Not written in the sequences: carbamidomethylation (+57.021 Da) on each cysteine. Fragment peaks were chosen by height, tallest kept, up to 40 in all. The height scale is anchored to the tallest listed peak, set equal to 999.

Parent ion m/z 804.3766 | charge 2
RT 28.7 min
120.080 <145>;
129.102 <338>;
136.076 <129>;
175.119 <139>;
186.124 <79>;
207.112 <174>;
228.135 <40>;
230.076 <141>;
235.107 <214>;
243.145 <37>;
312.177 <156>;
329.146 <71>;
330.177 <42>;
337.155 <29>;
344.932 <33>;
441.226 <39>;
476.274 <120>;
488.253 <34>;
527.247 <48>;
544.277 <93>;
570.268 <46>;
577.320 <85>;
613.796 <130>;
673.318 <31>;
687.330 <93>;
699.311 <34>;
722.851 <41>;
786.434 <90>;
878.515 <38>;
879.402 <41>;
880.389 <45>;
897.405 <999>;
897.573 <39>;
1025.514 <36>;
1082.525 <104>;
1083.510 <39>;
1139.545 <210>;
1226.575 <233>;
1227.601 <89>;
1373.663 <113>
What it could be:
- YAFSGGKPTEEEHR [firm]
PTMs: none; Monoisotopic mass: 1606.7376 Da; Intensity explained: 71%; Cleavages seen: 12 of 13; Precursor neutral mass: 1606.739 Da; Stretches of unproven order: P8-T9
Identified fragments: {"y1": 175.119, "y2": 312.177, "y3": 441.226, "y4": 570.268, "y5": 699.311, "y7": 897.405, "y8": 1025.514, "y9": 1082.525, "y10": 1139.545, "y11": 1226.575, "y11(2+)": 613.796, "y12": 1373.663, "y12(2+)": 687.330, "y13(2+)": 722.851, "b2": 235.107, "y7-18": 879.402, "y7-17": 880.389, "a2": 207.112, "int(GK)": 186.124, "int(GGK)": 243.145, "int(SGGK)": 330.177, "imm. F": 120.080, "imm. Y": 136.076}

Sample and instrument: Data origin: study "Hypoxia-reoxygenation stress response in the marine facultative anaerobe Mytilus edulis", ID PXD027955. The origin of the sample is Mytilus edulis. Experimental condition: material: digestive gland mitochondria; extract: phosphoprotein enrichment; treatment: hypoxia-reoxygenation (10 min anoxia, 15 min reoxygenation). Cleaved with trypsin. Acquired on Q Exactive.